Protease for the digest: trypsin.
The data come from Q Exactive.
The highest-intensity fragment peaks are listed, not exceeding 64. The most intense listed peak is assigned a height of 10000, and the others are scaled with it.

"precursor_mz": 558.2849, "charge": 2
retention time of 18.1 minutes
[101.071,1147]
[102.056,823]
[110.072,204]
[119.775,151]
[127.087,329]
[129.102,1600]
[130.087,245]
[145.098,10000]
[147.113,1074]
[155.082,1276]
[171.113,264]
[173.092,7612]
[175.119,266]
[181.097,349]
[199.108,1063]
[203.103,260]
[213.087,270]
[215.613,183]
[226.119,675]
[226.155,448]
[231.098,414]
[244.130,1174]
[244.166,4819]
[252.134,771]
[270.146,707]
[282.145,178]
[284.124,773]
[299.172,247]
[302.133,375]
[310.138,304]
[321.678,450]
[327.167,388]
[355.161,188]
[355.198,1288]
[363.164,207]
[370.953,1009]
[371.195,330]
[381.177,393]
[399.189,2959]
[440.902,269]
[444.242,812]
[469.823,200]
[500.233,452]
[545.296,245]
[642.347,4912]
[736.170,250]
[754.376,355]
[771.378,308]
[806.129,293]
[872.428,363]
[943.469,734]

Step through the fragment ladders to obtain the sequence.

Precursor m/z 558.2849, charge 2+, neutral mass 1114.555 Da.

y ions read from the C-terminal end; the starting point is water plus a proton (19.018):
y1 147.113: +128.095 = K
y2 244.166: +97.053 = P
y4 444.242: +200.076 = tentatively A + E, order unknown
y5 545.296: +101.054 = T
y6 642.347: +97.051 = P
y7 771.378: +129.031 = E
y8 872.428: +101.050 = T
y9 943.469: +71.041 = A
Between the last y ion and the whole peptide (MH+): 172.09 = tentatively A + T, order unknown

b series, N-terminal end first, starting from the mass of a proton (1.007):
b2 173.092: +172.085 = tentatively A + T, order unknown
b3 244.130: +71.038 = A

Reading, N- to C-terminus: [172.085 Da]ATEPT[200.076 Da]PK (unresolved stretches are given as masses).

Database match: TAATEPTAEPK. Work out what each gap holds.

Gap 172.085 -> TA (172.085)
Gap 200.076 -> AE (200.080)
Calculated mass 1114.551 Da; observed 1114.555 Da.

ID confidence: 99%
Marked peaks: 147.113 = y1, 244.166 = y2, 444.242 = y4, 545.296 = y5, 642.347 = y6, 321.678 = y6^2, 771.378 = y7, 872.428 = y8, 943.469 = y9, 173.092 = b2, 244.130 = b3, 129.102 = y1-H2O, 130.087 = y1-NH3, 226.155 = y2-H2O, 355.198 = y3-H2O, 754.376 = y7-NH3, 155.082 = b2-H2O, 226.119 = b3-H2O, 327.167 = b4-H2O, 145.098 = a2, 171.113 = int. PT-CO, 181.097 = int. PT-H2O, 199.108 = int. PT, 203.103 = int. TE-CO, 213.087 = int. TE-H2O, 231.098 = int. TE, 252.134 = int. PTA-H2O, 270.146 = int. PTA, 284.124 = int. ATE-H2O, 302.133 = int. ATE, 399.189 = int. ATEP, 102.056 = imm(E)